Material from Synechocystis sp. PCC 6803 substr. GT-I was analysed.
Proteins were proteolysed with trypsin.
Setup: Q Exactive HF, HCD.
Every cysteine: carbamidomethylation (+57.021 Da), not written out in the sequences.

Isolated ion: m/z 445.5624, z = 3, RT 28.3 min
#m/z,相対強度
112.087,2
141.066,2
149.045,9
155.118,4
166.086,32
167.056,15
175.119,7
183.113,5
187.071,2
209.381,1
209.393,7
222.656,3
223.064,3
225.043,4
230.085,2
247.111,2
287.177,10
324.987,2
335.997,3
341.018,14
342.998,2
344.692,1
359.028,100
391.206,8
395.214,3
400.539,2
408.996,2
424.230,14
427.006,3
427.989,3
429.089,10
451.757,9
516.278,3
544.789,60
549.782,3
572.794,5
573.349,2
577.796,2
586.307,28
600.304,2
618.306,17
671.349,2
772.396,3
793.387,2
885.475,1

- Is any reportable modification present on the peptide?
  Yes, this peptide carries oxidation on M2.

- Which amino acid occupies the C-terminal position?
  That is arginine (R).

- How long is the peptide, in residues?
  Residue count: 11.

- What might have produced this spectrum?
  VM(+15.99)GELTDELRR
Confidence in the match: confident

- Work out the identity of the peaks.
  544.79 [y9²⁺], 586.31 [y10-CH4SO²⁺], 618.31 [y10²⁺], 424.23 [p-CH4SO³⁺], 287.18 [y4²⁺], 451.76 [y7²⁺], 175.12 [y1], 183.11 [b2-CH4SO], 395.21 [y6²⁺], 222.66 [y3²⁺], 772.40 [y6-NH3], 516.28 [y8²⁺], 671.35 [y5-NH3], 247.11 [b2], 112.09 [imm R-NH3], 573.35 [y4], 885.48 [y7-NH3], 344.69 [y5²⁺]

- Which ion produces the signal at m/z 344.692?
  Identity of m/z 344.692: y5²⁺ - the last 5 residues (DELRR), charge 2+.

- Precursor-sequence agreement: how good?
  With a calculated m/z of 445.5626, the error comes to -0.5 ppm.

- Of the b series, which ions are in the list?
  b2.